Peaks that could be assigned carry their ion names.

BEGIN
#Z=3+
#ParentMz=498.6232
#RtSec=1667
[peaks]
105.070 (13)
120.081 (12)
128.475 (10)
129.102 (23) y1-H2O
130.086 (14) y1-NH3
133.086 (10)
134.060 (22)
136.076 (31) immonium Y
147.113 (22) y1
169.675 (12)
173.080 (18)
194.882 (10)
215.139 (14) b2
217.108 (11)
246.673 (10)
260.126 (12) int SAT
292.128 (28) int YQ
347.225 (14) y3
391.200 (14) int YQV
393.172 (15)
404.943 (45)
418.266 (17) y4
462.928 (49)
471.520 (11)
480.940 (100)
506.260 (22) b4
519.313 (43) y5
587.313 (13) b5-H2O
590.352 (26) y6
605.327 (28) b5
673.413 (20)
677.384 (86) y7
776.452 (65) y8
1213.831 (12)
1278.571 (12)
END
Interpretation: LTYQVIVSATASLK
Estimated probability: 99%
Formula: C68H116N16O21 | Intensity explained: 55% | Bonds covered: 10 of 13 | Order not shown by the fragments: L1-T2, Y3-Q4, S12-L13

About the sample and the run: Sample details: organism: Arabidopsis thaliana; strain: Columbia; material: native 2D gel piece of submerged culture medium; genotype: wild type; medium: B5 liquid medium with 1% sucrose; extract: in-gel Lys-C/trypsin digest. Proteins were digested with trypsin. Instrument: Q Exactive; fragmentation: HCD.